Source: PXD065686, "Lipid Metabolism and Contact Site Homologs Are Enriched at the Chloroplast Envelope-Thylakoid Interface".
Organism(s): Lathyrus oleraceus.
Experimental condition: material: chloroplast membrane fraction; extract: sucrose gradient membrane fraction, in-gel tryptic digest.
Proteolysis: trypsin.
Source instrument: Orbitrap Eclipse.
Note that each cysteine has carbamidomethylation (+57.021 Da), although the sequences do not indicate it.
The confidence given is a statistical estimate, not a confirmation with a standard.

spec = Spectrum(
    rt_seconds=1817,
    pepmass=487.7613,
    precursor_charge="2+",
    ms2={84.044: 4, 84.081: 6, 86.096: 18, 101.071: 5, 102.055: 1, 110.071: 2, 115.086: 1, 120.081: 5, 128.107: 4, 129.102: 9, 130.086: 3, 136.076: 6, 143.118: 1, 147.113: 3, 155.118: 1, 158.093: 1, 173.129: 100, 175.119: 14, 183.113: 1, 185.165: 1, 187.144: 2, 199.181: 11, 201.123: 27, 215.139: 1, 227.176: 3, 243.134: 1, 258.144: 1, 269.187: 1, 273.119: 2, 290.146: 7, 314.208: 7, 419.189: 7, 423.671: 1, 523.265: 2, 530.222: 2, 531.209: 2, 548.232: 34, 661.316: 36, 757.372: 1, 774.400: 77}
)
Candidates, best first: {"TVLIEEDR": 0.99}
Chemical formula: C41H71N11O16; Monoisotopic mass: 973.5080 Da; Bonds covered: 6 of 7; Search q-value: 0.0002; Observed mass: 973.508 Da; Stretches of unproven order: T1-V2
Explained peaks: 175.119 [y1] | 290.146 [y2] | 419.189 [y3] | 548.232 [y4] | 661.316 [y5] | 774.400 [y6] | 201.123 [b2] | 314.208 [b3] | 158.093 [y1-NH3] | 273.119 [y2-NH3] | 530.222 [y4-H2O] | 531.209 [y4-NH3] | 757.372 [y6-NH3] | 183.113 [b2-H2O] | 173.129 [a2] | 199.181 [int LI-CO] | 215.139 [int IE-CO] | 227.176 [int LI] | 243.134 [int IE] | 84.044 [imm E-H2O] | 86.096 [imm L/I] | 102.055 [imm E]